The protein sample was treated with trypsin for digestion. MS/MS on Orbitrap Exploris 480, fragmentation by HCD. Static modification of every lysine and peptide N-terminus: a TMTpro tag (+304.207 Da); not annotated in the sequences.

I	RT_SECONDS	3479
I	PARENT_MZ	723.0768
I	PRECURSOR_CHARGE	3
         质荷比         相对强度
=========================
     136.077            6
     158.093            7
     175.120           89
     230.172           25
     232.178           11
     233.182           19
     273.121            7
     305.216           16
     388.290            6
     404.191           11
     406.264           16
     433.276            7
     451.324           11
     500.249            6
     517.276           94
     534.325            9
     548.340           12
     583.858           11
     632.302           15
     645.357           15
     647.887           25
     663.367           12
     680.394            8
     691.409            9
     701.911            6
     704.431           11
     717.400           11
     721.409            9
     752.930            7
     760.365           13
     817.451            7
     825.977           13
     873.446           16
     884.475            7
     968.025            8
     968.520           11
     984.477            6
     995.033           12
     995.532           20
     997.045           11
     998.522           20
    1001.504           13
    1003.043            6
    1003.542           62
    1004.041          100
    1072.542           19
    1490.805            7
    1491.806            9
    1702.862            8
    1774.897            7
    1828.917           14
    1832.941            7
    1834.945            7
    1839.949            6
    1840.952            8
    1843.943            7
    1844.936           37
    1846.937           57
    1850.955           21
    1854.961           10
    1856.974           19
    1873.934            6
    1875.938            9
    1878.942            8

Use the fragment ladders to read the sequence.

Taking the precursor at m/z 723.0768 with its charge of 3+, we get a neutral mass of 2166.209 Da.

y ions: C-terminus first, starting mass water plus a proton (19.018):
y1 175.120: +156.102 = R
y3 404.191: +229.071 = a gap that could be D + N
y4 517.276: +113.085 = L/I
y5 632.302: +115.026 = D
y6 760.365: +128.063 = Q
y7 873.446: +113.081 = L/I
y8 1001.504: +128.058 = Q
y9 1072.542: +71.038 = A
Gap from the last y ion to MH+: 1094.67 = residues not identified by this step

The b series goes from the N-terminus, and its starting value is a proton (1.007):
b1 406.264: +405.257 = T with the terminal +304.21
b2 534.325: +128.061 = Q
b3 663.367: +129.042 = E

From b 663.367, y 1072.542 and the neutral mass: 432.31 = K(+304.21)

What the steps support is TQEKAQLQDL(229.071 Da)R; they leave the rest open. L = Leu or Ile.

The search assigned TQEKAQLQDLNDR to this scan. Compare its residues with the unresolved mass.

- ND: calculated 229.070, observed 229.071
Peptide mass: 2166.189 Da (calculated).

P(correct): 99%
Peak annotations: y1+ = 175.120 | y3+ = 404.191 | y4+ = 517.276 | y5+ = 632.302 | y6+ = 760.365 | y7+ = 873.446 | y8+ = 1001.504 | y9+ = 1072.542 | y10++ = 752.930 | y11++ = 817.451 | b1+ = 406.264 | b2+ = 534.325 | b3+ = 663.367 | b4++ = 548.340 | b5++ = 583.858 | b6++ = 647.887 | b7++ = 704.431 | b9++ = 825.977 | b12++ = 997.045 | y1-NH3+ = 158.093 | y2-NH3+ = 273.121 | y4-NH3+ = 500.249 | y8-NH3+ = 984.477 | b3-H2O+ = 645.357 | prec-NH3+++ = 717.400 | tag ion = 305.216